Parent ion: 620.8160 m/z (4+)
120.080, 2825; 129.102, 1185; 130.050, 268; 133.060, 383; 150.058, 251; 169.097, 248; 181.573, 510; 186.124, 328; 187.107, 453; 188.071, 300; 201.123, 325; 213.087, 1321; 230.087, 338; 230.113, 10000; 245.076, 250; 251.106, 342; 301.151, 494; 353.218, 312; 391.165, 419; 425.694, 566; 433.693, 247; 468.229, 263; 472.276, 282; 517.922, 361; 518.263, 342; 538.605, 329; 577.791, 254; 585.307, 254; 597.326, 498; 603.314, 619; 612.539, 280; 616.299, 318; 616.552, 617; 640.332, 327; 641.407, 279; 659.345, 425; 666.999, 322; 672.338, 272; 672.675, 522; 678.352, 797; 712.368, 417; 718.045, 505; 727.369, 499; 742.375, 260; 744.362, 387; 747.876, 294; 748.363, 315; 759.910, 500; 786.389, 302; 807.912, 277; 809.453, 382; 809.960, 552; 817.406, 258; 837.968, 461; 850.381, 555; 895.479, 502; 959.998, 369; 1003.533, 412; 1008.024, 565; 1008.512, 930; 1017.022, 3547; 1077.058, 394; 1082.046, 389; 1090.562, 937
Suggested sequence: KGVIKDKYGKDATNVGDEGGFAPN [99%]
Chemical formula: C108H170N30O37
Monoisotopic mass: 2479.2343 Da
Bonds covered: 12 of 23
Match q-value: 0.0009
From protein: Gamma-enolase (ENO2, P09104)
Precursor neutral mass: 2479.235 Da
Termini: one end was not made by the enzyme
Order taken from the database: K1-G2, V3-D6, K7-N14
Fragment annotation:
120.080, 2825 = immonium F; 129.102, 1185 = ?; 130.050, 268 = ?; 133.060, 383 = y1; 150.058, 251 = ?; 169.097, 248 = b2-17; 181.573, 510 = ?; 186.124, 328 = b2; 187.107, 453 = ?; 188.071, 300 = ?; 201.123, 325 = ?; 213.087, 1321 = y2-17; 230.087, 338 = ?; 230.113, 10000 = y2; 245.076, 250 = internal DE; 251.106, 342 = ?; 301.151, 494 = y3; 353.218, 312 = ?; 391.165, 419 = internal EGGF; 425.694, 566 = ?; 433.693, 247 = ?; 468.229, 263 = ?; 472.276, 282 = ?; 517.922, 361 = ?; 518.263, 342 = ?; 538.605, 329 = ?; 577.791, 254 = ?; 585.307, 254 = ?; 597.326, 498 = b17^3+; 603.314, 619 = ?; 612.539, 280 = ?; 616.299, 318 = ?; 616.552, 617 = p-17^4+; 640.332, 327 = b18^3+; 641.407, 279 = b6; 659.345, 425 = b19^3+; 666.999, 322 = ?; 672.338, 272 = ?; 672.675, 522 = ?; 678.352, 797 = b20^3+; 712.368, 417 = ?; 718.045, 505 = ?; 727.369, 499 = b21^3+; 742.375, 260 = ?; 744.362, 387 = ?; 747.876, 294 = ?; 748.363, 315 = ?; 759.910, 500 = b14^2+; 786.389, 302 = ?; 807.912, 277 = ?; 809.453, 382 = b15^2+; 809.960, 552 = b15^2+ isotope; 817.406, 258 = ?; 837.968, 461 = b16^2+; 850.381, 555 = ?; 895.479, 502 = b17^2+; 959.998, 369 = b18^2+; 1003.533, 412 = ?; 1008.024, 565 = b20-18^2+; 1008.512, 930 = b20-17^2+; 1017.022, 3547 = b20^2+; 1077.058, 394 = ?; 1082.046, 389 = b21-17^2+; 1090.562, 937 = b21^2+

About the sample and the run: Species sampled: Homo sapiens. Cleavage enzyme: chymotrypsin. Setup: Orbitrap Eclipse, HCD.